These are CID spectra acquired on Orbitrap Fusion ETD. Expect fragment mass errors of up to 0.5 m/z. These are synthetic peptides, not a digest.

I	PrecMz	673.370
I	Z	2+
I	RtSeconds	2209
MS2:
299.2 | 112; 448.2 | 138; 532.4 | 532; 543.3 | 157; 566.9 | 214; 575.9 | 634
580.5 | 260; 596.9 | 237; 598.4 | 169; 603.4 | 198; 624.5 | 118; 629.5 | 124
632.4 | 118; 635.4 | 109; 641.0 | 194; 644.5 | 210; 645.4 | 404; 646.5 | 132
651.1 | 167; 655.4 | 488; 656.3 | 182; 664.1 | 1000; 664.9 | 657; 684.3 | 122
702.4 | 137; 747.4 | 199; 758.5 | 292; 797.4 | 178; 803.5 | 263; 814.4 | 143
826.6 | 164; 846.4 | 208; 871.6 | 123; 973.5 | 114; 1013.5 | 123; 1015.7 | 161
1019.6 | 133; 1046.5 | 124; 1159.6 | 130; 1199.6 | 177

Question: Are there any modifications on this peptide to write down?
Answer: No, nothing to report.

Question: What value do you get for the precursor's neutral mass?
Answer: 1344.725 Da, from (m/z − 1.00728) × 2.

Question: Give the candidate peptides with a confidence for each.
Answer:
1) SNEGSLLISQGLK (0.99)

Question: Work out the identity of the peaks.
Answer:
532.4 → y5
645.4 → y6
758.5 → y7
871.6 → y8
1015.7 → y10
814.4 → b8
1199.6 → b12
299.2 → y3-H2O
684.3 → b7-NH3
797.4 → b8-NH3
664.1 → precursor-H2O²⁺
646.5 → y6+i

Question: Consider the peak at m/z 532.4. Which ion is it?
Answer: Identity of m/z 532.4: y5 - the last 5 residues (SQGLK), charge 1+.

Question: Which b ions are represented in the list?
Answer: b8 and b12.